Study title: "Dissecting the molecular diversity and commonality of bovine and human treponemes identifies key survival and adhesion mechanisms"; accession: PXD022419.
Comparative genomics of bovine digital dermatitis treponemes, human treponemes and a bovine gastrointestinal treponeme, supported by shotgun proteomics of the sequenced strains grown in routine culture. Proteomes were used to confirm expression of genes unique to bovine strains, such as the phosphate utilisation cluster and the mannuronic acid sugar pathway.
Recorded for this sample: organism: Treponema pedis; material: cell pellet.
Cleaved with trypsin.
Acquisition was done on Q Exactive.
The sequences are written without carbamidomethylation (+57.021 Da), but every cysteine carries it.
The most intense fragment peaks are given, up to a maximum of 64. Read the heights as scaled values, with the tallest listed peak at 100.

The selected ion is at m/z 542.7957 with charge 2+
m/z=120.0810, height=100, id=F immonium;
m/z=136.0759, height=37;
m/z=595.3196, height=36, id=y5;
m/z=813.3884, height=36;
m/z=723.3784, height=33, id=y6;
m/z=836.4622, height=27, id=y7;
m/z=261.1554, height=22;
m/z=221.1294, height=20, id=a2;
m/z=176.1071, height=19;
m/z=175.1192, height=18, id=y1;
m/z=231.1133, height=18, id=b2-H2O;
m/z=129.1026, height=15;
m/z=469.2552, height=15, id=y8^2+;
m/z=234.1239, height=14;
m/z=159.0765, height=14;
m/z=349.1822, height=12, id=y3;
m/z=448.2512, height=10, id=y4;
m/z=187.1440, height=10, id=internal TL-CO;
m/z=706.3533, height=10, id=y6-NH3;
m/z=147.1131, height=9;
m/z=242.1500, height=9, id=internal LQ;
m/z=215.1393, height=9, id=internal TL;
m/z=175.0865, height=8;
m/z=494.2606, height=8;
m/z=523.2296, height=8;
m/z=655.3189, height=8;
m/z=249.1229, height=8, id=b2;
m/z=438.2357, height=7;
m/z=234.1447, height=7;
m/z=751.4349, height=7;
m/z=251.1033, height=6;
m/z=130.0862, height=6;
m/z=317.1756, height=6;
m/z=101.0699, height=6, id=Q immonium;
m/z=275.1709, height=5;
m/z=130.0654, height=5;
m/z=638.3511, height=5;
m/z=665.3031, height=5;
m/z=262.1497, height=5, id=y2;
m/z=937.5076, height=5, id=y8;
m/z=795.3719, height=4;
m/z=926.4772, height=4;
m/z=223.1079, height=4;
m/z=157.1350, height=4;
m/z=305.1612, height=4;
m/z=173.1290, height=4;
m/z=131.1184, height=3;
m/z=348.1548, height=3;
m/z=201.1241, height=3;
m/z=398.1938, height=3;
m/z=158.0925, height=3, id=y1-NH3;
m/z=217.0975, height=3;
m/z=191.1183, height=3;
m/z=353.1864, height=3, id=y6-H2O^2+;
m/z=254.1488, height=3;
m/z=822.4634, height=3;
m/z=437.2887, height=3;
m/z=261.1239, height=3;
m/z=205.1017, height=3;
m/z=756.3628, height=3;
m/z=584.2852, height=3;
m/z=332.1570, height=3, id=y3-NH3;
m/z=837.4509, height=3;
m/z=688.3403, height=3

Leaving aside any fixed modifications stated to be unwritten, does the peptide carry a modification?
No modifications to list.

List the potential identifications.
FTLQFVSSR
ID confidence: very high, 99%
Another precursor seems to contribute: SALGTADFFR [z=2] - 159.0765 -> b2; 584.2852 -> y4; 655.3189 -> y5; 756.3628 -> y6; 813.3884 -> y7; 926.4772 -> y8